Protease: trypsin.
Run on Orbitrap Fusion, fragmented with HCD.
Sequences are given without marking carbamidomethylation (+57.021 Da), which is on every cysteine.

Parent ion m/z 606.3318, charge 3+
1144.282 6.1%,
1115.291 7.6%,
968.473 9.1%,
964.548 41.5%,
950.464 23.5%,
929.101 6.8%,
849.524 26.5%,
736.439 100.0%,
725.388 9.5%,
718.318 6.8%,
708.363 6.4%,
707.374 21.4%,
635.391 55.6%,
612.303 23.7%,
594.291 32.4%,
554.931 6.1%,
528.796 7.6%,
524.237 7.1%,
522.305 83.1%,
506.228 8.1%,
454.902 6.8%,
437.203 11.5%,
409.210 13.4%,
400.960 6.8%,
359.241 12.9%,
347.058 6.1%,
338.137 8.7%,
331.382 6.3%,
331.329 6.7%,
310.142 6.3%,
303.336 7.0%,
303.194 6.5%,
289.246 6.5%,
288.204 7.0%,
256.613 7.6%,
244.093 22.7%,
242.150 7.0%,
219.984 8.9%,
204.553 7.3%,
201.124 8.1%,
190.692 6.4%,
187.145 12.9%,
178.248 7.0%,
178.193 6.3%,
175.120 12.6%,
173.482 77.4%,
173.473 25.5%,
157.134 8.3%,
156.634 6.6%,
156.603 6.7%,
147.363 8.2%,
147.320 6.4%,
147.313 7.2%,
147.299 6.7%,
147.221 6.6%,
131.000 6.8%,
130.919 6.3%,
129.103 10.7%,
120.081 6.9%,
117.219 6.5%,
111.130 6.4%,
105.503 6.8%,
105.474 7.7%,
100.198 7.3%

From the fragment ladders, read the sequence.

Precursor (3+) at m/z 606.3318: neutral mass 1815.974 Da.

y series, C-terminal end first, starting from the mass of water plus a proton (19.018):
y1 175.120: +156.102 = R
y2 288.204: +113.084 = L/I
y3 359.241: +71.037 = A
y4 522.305: +163.064 = Y
y5 635.391: +113.086 = L/I
y6 736.439: +101.048 = T
y7 849.524: +113.085 = L/I
y8 964.548: +115.024 = D
Delta (MH+ - last y): 852.43 = a gap, left open

For the b series, read from the N-terminus and start from a proton (1.007):
b ion 612.303: +611.296 = a gap, left open
b ion 725.388: +113.085 = L/I
b ion 968.473: +243.085 = a gap that may be D + Q, or E + N, or G + W (this step gives no order)

From b 725.388, y 964.548 and the neutral mass: 128.05 = Q

These steps get as far as (611.296 Da)LQDLTLYALR, leaving the gaps open. Read L as L or I.

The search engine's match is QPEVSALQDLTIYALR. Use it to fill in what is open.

Gap 611.296 -> QPEVSA (611.291)
The whole peptide comes to 1815.973 Da, against 1815.974 measured.

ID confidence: almost certain
Ions assigned:
ion	m/z
y1	175.120
internal LQ	242.150
internal QD	244.093
y2	288.204
b3-NH3	338.137
y3	359.241
b4-NH3	437.203
y4	522.305
b5-NH3	524.237
b6-H2O	594.291
b6	612.303
y5	635.391
b7-H2O	707.374
b7-NH3	708.363
b7	725.388
y6	736.439
y7	849.524
b9-H2O	950.464
y8	964.548
b9	968.473